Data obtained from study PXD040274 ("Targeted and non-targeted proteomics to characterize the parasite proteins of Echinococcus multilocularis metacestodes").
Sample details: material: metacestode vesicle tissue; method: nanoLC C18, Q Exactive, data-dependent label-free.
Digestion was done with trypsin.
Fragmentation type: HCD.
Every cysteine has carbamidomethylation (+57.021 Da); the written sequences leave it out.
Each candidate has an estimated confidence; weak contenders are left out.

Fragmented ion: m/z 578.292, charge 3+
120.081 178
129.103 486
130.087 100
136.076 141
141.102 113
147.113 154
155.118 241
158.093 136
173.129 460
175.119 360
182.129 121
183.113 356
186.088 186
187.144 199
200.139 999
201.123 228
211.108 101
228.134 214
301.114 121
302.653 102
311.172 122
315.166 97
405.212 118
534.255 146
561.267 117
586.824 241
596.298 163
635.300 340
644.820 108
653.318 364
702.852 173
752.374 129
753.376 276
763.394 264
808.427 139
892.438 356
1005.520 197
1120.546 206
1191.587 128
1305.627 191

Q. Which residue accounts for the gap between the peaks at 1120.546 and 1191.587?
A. A residue mass of 71.037, that of alanine (A), matches the observed gap of 71.041.

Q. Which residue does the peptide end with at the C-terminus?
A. Arginine (R)

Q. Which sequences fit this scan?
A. NLTVNADIEKTETER
Assignment confidence: very likely

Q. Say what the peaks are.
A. 158.093 is y(1)-NH3; 173.129 is internal TV-CO; 175.119 is y(1); 183.113 is internal TV-H2O; 186.088 is internal NA; 200.139 is a(2); 201.123 is internal TV; 211.108 is b(2)-NH3; 228.134 is b(2); 301.114 is internal NAD; 311.172 is b(3)-H2O; 315.166 is internal TVN; 405.212 is y(3); 534.255 is y(4); 596.298 is y(10)++; 635.300 is y(5); 653.318 is y(11)++; 702.852 is y(12)++; 753.376 is y(13)++; 763.394 is y(6); 892.438 is y(7); 1005.520 is y(8); 1120.546 is y(9); 1191.587 is y(10); 1305.627 is y(11)

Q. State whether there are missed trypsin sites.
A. 1: after K10.

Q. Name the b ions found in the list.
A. b2.

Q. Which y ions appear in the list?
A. y1, y3, y4, y5, y6, y7, y8, y9, y10, y11, y12 and y13.

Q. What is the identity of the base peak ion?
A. Peak at m/z 200.139, assigned a(2): the first 2 residues (NL), charge 1+, minus CO.